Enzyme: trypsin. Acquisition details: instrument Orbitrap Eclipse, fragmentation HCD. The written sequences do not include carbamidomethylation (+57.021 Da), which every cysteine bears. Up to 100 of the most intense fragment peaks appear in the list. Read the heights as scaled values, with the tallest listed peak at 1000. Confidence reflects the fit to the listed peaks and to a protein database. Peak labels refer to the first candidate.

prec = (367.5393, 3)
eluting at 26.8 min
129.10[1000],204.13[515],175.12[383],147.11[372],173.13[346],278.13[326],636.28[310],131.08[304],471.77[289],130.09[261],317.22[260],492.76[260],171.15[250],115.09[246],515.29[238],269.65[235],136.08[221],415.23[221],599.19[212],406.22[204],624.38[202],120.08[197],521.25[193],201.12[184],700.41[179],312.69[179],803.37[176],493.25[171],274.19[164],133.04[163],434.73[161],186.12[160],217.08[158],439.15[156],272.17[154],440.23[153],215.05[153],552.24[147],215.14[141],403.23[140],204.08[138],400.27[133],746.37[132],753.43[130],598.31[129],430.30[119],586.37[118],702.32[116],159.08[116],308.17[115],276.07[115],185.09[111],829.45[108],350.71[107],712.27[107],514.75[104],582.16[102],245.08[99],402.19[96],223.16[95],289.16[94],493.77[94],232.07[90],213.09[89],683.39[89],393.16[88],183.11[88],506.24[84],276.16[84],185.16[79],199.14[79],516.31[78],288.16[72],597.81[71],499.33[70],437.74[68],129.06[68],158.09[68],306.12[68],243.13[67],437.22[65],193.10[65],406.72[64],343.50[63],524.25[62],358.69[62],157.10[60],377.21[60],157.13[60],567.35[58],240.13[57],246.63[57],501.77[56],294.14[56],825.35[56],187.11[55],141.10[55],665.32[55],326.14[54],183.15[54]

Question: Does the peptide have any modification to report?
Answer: No, nothing to report.

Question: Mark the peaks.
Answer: a2 at 131.08 | y1-NH3 at 158.09 | b2 at 159.08 | y1 at 175.12 | y2 at 272.17 | y6^2 at 350.71 | y3 at 400.27 | b8-H2O^2 at 406.22 | b8-NH3^2 at 406.72 | y8^2 at 471.77 | y4 at 499.33 | y9^2 at 515.29 | y5 at 586.37 | y6-NH3 at 683.39 | y6 at 700.41 | b8 at 829.45

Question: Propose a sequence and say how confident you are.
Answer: ASLENSVKPR
How sure: high, 99%

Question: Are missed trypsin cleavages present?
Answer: It has none.